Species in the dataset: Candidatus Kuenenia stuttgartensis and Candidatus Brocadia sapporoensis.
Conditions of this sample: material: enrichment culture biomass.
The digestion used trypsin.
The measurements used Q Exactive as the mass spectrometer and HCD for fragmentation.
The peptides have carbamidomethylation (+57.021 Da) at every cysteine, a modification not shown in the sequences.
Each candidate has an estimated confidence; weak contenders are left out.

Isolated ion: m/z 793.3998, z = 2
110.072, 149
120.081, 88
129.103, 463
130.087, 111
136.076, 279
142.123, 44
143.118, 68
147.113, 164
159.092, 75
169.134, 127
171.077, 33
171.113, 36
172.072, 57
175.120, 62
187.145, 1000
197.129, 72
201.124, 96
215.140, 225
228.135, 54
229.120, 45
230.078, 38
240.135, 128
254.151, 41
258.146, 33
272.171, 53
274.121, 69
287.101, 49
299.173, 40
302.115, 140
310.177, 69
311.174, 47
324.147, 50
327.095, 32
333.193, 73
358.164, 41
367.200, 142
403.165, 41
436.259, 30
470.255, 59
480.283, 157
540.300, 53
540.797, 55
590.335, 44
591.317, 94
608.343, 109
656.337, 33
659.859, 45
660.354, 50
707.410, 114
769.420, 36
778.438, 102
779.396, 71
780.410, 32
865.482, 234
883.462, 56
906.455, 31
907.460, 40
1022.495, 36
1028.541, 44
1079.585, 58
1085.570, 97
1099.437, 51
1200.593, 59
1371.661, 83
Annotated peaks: 147.113 y1, 310.177 y2, 367.200 y3, 480.283 y4, 608.343 y5, 707.410 y6, 865.482 y8, 1028.541 y9, 1085.570 y10, 1200.593 y11, 1371.661 y13, 215.140 b2, 129.103 y1-H2O, 130.087 y1-NH3, 591.317 y5-NH3, 197.129 b2-H2O, 254.151 b3-H2O, 187.145 a2, 143.118 int LG-CO, 171.113 int LG, 172.072 int GN, 228.135 int VQ, 230.078 int ND, 240.135 int SAV-H2O, 258.146 int SAV, 287.101 int GND, 299.173 int AVQ, 136.076 Y immonium
Plausible peptides: {"TLGNDGYSAVQLGYK": "confident"}
Molecular formula: C70H108N18O24
Calculated mass: 1584.7784 Da
Mass error: +4.2 ppm
Precursor neutral mass: 1584.785 Da
Order not fixed by the main ion series: T1-L2, G3-N4, S8-A9